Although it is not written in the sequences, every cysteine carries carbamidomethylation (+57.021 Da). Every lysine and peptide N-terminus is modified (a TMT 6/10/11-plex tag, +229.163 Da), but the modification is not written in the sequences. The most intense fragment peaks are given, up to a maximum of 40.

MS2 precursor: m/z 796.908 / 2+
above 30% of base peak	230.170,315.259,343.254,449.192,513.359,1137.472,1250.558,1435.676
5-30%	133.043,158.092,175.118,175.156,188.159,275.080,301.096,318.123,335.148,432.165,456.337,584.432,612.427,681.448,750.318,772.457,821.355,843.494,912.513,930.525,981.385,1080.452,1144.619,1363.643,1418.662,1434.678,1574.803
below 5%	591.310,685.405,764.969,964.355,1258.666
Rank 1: LLGVCASVDNCR
How sure: 0.99
Other possibilities: none close
Theoretical neutral mass: 1591.8013 Da | Matched intensity: 84% | Bond coverage: 10 of 11 | Protein match: APOBEC1 complementation factor (A1cf, Q5YD48) | Location: 126-137 | Observed mass: 1591.801 Da | Order not shown by the fragments: V8-D9
Peak labels:
230.170,cleaved tag
449.192,y(3)
343.254,b(1)
1250.558,y(11)
315.259,a(1)
1137.472,y(10)
513.359,b(3)
456.337,b(2)
175.118,y(1)
612.427,b(4)
772.457,b(5)
432.165,y(3)-NH3
981.385,y(8)
584.432,a(4)
930.525,b(7)
843.494,b(6)
821.355,y(7)
1144.619,b(9)
318.123,y(2)-NH3
912.513,b(7)-H2O
335.148,y(2)
750.318,y(6)
1080.452,y(9)
158.092,y(1)-NH3
275.080,NC internal
133.043,immonium C(cam)
964.355,y(8)-NH3
1258.666,b(10)

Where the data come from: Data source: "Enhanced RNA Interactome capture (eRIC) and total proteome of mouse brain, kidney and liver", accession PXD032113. In terms of species, the sample is from Mus musculus. Conditions of this sample: strain: C57BL/6J; genotype: wild type. The digest was prepared with trypsin. The spectra were recorded on Orbitrap Fusion Lumos.